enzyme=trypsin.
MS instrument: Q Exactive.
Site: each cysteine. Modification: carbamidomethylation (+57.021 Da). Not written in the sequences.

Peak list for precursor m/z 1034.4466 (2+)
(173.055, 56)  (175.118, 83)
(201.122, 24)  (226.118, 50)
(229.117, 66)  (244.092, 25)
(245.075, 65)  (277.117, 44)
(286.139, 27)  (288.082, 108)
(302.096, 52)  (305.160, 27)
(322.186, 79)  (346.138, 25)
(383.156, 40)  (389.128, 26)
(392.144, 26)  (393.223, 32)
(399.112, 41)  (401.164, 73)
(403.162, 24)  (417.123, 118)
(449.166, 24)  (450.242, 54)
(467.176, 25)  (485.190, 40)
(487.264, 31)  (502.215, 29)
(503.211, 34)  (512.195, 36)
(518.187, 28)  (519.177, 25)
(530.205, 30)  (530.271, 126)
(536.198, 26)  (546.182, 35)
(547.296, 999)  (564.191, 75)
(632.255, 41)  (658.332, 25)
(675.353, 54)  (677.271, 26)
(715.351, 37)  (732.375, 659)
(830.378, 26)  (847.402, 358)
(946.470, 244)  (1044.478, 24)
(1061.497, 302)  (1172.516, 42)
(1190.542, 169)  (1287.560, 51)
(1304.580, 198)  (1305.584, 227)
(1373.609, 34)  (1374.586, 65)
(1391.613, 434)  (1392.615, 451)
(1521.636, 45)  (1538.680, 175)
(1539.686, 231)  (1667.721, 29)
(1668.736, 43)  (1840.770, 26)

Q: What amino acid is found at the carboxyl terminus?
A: That is arginine (R).

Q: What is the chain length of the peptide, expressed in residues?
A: It has 19 residues.

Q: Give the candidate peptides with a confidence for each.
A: IDGDEFSNEDVDGQPGAFR (confidence 99%)

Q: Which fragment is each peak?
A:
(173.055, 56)[int(DG)]  (175.118, 83)[y1]
(201.122, 24)[a2]  (226.118, 50)[int(QP)]
(229.117, 66)[b2]  (244.092, 25)[int(NE)]
(245.075, 65)[int(DE)]  (277.117, 44)[int(EF)]
(286.139, 27)[b3]  (288.082, 108)[int(DGD)]
(302.096, 52)[int(GDE)]  (305.160, 27)[y2-NH3]
(322.186, 79)[y2]  (346.138, 25)[none]
(383.156, 40)[b4-H2O]  (389.128, 26)[none]
(392.144, 26)[int(DEF)]  (393.223, 32)[y3]
(399.112, 41)[none]  (401.164, 73)[b4]
(403.162, 24)[none]  (417.123, 118)[int(DGDE)]
(449.166, 24)[int(GDEF)]  (450.242, 54)[y4]
(467.176, 25)[none]  (485.190, 40)[none]
(487.264, 31)[none]  (502.215, 29)[a5]
(503.211, 34)[none]  (512.195, 36)[b5-H2O]
(518.187, 28)[none]  (519.177, 25)[none]
(530.205, 30)[b5]  (530.271, 126)[y5-NH3]
(536.198, 26)[none]  (546.182, 35)[none]
(547.296, 999)[y5]  (564.191, 75)[none]
(632.255, 41)[none]  (658.332, 25)[y6-NH3]
(675.353, 54)[y6]  (677.271, 26)[b6]
(715.351, 37)[y7-NH3]  (732.375, 659)[y7]
(830.378, 26)[y8-NH3]  (847.402, 358)[y8]
(946.470, 244)[y9]  (1044.478, 24)[y10-NH3]
(1061.497, 302)[y10]  (1172.516, 42)[none]
(1190.542, 169)[y11]  (1287.560, 51)[y12-NH3]
(1304.580, 198)[y12]  (1305.584, 227)[y12 13C]
(1373.609, 34)[y13-H2O]  (1374.586, 65)[y13-NH3]
(1391.613, 434)[y13]  (1392.615, 451)[y13 13C]
(1521.636, 45)[none]  (1538.680, 175)[y14]
(1539.686, 231)[y14 13C]  (1667.721, 29)[y15]
(1668.736, 43)[y15 13C]  (1840.770, 26)[none]

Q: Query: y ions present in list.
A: y1, y2, y3, y4, y5, y6, y7, y8, y9, y10, y11, y12, y13, y14 and y15.

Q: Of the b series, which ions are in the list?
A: b2, b3, b4, b5 and b6.